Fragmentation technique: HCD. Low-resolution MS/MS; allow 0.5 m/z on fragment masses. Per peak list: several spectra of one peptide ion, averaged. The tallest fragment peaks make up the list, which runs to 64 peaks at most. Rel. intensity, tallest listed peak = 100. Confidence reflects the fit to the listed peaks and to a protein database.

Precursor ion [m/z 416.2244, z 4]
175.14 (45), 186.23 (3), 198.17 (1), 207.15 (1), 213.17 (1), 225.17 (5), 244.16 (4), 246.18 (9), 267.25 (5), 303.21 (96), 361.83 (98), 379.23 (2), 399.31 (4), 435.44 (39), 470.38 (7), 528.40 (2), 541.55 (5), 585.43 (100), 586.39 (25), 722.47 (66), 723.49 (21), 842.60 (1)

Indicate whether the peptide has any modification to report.
None to report.

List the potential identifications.
RSLLDHFFTELGAR
Est. probability: 0.99

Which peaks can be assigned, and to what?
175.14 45 y1
186.23 3 unknown
198.17 1 unknown
207.15 1 unknown
213.17 1 unknown
225.17 5 unknown
244.16 4 b2
246.18 9 y2
267.25 5 unknown
303.21 96 y3
361.83 98 b6 2+
379.23 2 unknown
399.31 4 y4-NH3
435.44 39 b7 2+
470.38 7 b4
528.40 2 y5-NH3
541.55 5 unknown
585.43 100 b5
586.39 25 b5 isotope
722.47 66 b6
723.49 21 b6 isotope
842.60 1 unknown

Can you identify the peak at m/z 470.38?
m/z 470.38 = b4; the first 4 residues (RSLL), charge 1+.

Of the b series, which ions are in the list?
b2, b4, b5, b6 and b7.